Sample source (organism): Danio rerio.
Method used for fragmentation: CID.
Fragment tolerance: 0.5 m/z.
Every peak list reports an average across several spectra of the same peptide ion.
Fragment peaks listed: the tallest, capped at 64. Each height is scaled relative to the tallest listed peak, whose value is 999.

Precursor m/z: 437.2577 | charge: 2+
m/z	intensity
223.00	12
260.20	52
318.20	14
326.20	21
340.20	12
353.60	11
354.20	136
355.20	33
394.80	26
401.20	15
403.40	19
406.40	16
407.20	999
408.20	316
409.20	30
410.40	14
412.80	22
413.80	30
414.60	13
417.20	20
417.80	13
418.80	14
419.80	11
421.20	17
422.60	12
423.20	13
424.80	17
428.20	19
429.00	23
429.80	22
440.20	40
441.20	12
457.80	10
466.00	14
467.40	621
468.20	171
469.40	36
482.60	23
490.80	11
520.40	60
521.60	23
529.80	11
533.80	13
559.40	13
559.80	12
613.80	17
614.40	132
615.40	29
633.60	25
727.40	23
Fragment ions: {"y2": 260.20, "a3": 326.20, "b3": 354.20, "b3 13C": 355.20, "y3": 407.20, "y3 13C": 408.20, "b4": 467.40, "b4 13C": 468.20, "y4": 520.40, "y4 13C": 521.60, "b5": 614.40, "b5 13C": 615.40, "y5": 633.60, "b6": 727.40}
Ranked matches: {"E(pyro)ELIFLK": "99%"}
PTMs: cyclisation to pyroglutamate on E1
Formula: C43H68N8O11
Share of listed intensity explained: 81%
Organism: Danio rerio